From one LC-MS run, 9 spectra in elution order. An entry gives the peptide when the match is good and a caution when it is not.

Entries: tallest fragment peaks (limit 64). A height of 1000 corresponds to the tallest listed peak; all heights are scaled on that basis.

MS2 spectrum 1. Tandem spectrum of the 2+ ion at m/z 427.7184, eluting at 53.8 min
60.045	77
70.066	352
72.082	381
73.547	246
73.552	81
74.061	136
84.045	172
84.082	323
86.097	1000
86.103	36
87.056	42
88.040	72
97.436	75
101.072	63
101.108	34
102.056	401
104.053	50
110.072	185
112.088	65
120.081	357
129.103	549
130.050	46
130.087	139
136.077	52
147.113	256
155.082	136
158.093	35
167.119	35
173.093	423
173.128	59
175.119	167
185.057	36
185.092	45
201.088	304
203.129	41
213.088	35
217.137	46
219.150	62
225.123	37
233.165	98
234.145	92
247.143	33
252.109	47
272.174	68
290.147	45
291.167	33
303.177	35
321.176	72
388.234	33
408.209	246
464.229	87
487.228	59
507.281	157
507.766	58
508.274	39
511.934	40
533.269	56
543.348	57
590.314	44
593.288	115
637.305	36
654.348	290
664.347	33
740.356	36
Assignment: AEFVSSSK
Confidence in the match: confident
Fragment ions:
* 129.103 = y1-H2O+
* 173.093 = a2+
* 102.056 = imm E
* 72.082 = imm V
* 120.081 = imm F
* 84.082 = imm K-NH3
* 201.088 = b2+
* 654.348 = y6+
* 147.113 = y1+
* 408.209 = y4+
* 84.045 = imm E-H2O
* 507.281 = y5+
* 130.087 = y1-NH3+
* 234.145 = y2+
* 60.045 = imm S
* 321.176 = y3+
* 101.108 = imm K

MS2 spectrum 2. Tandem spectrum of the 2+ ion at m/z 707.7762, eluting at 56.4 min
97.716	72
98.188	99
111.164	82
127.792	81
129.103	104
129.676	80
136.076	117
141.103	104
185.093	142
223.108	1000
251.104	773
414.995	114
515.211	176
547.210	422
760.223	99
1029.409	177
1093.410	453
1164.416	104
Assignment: SYAPDNEDDM(+15.99)NK
Confidence in the match: tentative
Fragment ions:
* 223.108 = a2+
* 251.104 = b2+
* 1093.410 = y9+
* 547.210 = y9++
* 1029.409 = y9-CH4SO+
* 515.211 = y9-CH4SO++
* 136.076 = imm Y
* 129.103 = y1-H2O+

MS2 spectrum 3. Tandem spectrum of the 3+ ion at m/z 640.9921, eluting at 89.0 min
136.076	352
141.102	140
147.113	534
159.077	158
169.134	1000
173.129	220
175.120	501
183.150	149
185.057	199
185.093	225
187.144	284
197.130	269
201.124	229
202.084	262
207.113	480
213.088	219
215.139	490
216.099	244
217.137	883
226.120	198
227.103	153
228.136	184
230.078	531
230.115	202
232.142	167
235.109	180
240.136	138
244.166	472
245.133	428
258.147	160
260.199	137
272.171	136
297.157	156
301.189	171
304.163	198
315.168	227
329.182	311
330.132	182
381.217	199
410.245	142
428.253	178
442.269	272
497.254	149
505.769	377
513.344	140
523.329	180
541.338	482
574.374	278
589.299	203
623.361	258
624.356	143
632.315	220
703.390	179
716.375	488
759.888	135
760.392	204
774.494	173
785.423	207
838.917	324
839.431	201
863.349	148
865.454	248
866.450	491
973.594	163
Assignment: IMASSPDMDQATVSALRK
Confidence in the match: fairly confident
Fragment ions:
* 217.137 = a2+
* 147.113 = y1+
* 716.375 = y13++
* 245.133 = b2+
* 838.917 = y16++
* 574.374 = y5+
* 760.392 = y14++ 13C
* 774.494 = y7+
* 973.594 = y9+
* 759.888 = y14++

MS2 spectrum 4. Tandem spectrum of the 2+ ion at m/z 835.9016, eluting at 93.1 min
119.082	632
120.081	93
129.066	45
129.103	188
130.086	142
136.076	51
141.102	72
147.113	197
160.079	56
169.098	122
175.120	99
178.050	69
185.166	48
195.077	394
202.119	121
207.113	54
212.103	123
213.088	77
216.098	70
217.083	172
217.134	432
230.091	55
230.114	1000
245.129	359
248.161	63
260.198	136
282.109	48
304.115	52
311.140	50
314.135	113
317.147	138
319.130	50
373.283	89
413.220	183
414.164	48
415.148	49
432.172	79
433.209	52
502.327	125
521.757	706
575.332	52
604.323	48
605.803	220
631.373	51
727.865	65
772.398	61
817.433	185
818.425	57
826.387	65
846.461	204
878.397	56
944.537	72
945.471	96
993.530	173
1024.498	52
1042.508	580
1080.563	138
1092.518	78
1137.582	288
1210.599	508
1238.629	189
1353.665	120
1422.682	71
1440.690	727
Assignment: SEPFPAPPEDDAATVK
Confidence in the match: fairly confident
Fragment ions:
* 521.757 = y10++
* 1042.508 = y10+
* 1210.599 = y12+
* 605.803 = y12++
* 147.113 = y1+
* 129.103 = y1-H2O+
* 413.220 = int(PFPA)
* 217.083 = b2+
* 130.086 = y1-NH3+
* 314.135 = b3+
* 120.081 = imm F
* 727.865 = y14++
* 1024.498 = y10-H2O+
Probably co-isolated: TQSDTGSFSQEELLK (2+), giving b2+ 230.114, y2+ 260.198, b3+ 317.147, y3+ 373.283, b4+ 432.172, y4+ 502.327, y7+ 846.461, y8+ 993.530, y9+ 1080.563, y10+ 1137.582, y11+ 1238.629, y12+ 1353.665, y13+ 1440.690

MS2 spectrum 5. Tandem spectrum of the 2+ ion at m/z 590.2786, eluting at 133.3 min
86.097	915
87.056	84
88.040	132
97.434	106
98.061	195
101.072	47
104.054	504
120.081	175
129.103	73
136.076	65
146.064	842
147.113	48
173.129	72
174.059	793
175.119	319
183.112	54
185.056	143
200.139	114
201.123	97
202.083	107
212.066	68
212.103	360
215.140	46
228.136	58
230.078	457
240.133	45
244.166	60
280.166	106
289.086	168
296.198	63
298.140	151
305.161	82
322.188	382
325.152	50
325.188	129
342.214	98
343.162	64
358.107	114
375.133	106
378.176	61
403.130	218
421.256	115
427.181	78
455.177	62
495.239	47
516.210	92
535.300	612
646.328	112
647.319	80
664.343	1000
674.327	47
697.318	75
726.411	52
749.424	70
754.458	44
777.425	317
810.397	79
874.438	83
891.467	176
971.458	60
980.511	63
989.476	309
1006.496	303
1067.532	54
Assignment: (+42.01)-MDNLENVFR
Confidence in the match: confident
Fragment ions:
* 664.343 = y5+
* 86.097 = imm L/I
* 146.064 = a1+
* 174.059 = b1+
* 535.300 = y4+
* 104.054 = imm M
* 230.078 = int(DN)
* 322.188 = y2+
* 175.119 = y1+
* 777.425 = y6+
* 989.476 = y8-NH3+
* 1006.496 = y8+
* 403.130 = b3+
* 891.467 = y7+
* 120.081 = imm F
* 289.086 = b2+
* 88.040 = imm D
* 421.256 = y3+
* 200.139 = int(NL-CO)
* 646.328 = y5-H2O+
* 202.083 = int(DN-CO)
* 375.133 = a3+
* 516.210 = b4+
* 87.056 = imm N
* 874.438 = y7-NH3+
* 305.161 = y2-NH3+
* 647.319 = y5-NH3+
* 343.162 = int(DNL)
* 228.136 = int(NL)
* 495.239 = y8-NH3++

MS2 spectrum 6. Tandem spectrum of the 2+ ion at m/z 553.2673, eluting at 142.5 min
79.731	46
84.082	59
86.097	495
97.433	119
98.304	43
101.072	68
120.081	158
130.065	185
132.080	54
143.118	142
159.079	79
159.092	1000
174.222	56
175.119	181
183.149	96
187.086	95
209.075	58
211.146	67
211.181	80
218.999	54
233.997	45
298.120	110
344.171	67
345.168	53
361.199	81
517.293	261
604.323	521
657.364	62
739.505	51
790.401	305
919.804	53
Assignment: (+42.01)-SWWSGVWR
Confidence in the match: confident
Fragment ions:
* 159.092 = imm W
* 604.323 = y5+
* 790.401 = y6+
* 517.293 = y4+
* 175.119 = y1+
* 298.120 = b2-H2O+
* 361.199 = y2+
* 344.171 = y2-NH3+

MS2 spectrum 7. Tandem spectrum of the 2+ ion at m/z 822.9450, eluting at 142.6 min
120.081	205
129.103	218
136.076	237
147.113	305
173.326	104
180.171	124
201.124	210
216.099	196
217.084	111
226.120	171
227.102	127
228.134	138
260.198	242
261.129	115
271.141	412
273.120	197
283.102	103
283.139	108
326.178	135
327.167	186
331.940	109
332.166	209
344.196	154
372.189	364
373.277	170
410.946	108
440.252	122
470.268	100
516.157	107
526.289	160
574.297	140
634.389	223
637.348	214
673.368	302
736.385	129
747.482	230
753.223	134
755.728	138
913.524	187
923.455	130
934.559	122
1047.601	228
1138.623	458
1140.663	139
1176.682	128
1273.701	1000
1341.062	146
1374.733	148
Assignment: VGNTPENWLNFLLK
Confidence in the match: confident
Fragment ions:
* 1273.701 = y10+
* 271.141 = b3+
* 372.189 = b4+
* 147.113 = y1+
* 260.198 = y2+
* 747.482 = y6+
* 1047.601 = y8+
* 634.389 = y5+
* 129.103 = a2+
* 637.348 = y10++
* 120.081 = imm F
* 273.120 = int(GNT)
* 216.099 = int(NT)
* 373.277 = y3+
* 344.196 = a4+
* 1374.733 = y11+
* 228.134 = int(LN)
* 736.385 = y12-NH3++
* 227.102 = int(PE)

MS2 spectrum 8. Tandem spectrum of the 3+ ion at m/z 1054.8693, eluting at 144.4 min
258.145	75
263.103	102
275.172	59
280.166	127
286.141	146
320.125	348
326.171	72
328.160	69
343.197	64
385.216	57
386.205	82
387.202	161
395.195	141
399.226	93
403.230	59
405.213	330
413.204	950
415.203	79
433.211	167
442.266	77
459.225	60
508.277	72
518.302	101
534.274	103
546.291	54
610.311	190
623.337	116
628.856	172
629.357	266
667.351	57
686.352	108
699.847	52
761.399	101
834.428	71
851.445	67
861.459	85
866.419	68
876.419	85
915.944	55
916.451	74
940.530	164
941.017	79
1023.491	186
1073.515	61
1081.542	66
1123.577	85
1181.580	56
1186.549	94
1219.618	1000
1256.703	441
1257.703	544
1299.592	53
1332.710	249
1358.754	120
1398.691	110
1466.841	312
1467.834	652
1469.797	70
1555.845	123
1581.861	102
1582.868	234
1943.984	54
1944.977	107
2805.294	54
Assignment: FDGILGM(+15.99)GYPHISVNNVLPVFDNLMQQK
Confidence in the match: fairly confident
Fragment ions:
* 1219.618 = y10+
* 320.125 = b3+
* 405.213 = a4+
* 1332.710 = y11+
* 610.311 = y10++
* 1023.491 = y8+
* 433.211 = b4+
* 286.141 = int(DGI)
* 686.352 = b7-CH4SO+
* 1944.977 = b18+ 13C
* 534.274 = y4+
* 263.103 = b2+
* 761.399 = y6+
* 518.302 = a5+
* 1186.549 = b11-H2O+
* 399.226 = int(DGIL)
* 876.419 = y7+
* 386.205 = y3-NH3+
* 415.203 = b4-H2O+
* 258.145 = y2-NH3+
* 916.451 = b17++ 13C
* 328.160 = int(VNN)
* 866.419 = b16++
* 459.225 = int(PVFD)
* 275.172 = y2+
* 403.230 = y3+
* 915.944 = b17++
* 1943.984 = b18+
* 546.291 = b5+

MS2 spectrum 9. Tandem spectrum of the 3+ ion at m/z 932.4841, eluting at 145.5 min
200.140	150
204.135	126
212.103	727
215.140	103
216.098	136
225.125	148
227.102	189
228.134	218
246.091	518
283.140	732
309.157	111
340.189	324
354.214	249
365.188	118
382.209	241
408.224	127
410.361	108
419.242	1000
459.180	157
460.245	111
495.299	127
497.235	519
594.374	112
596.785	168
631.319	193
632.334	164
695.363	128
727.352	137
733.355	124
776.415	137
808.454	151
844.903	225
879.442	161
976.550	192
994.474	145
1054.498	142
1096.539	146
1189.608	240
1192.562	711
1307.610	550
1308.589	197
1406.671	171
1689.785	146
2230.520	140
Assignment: AALNPEIVSVIPNAVDPTDFTPDPFR
Confidence in the match: fairly confident
Fragment ions:
* 419.242 = y3+
* 283.140 = int(PNA)
* 1192.562 = y10+
* 1307.610 = y11+
* 497.235 = int(PNAVD)
* 340.189 = int(PEI)
* 382.209 = int(PNAV)
* 844.903 = y15++
* 631.319 = y5+
* 976.550 = b10-H2O+
* 1406.671 = y12+
* 596.785 = y10++
* 879.442 = y7+
* 808.454 = b8+
* 994.474 = y8+

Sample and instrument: The sample under study is from Mus musculus. FACS-sorted germ cells lysed in 5% SDS, reduced, alkylated, trypsin digested on S-Trap, StageTip desalted; nanoLC C18 120-min gradient, Q Exactive Plus data-dependent HCD top15, label-free quantification. Protease for the digest: trypsin. Setup: Q Exactive Plus, HCD.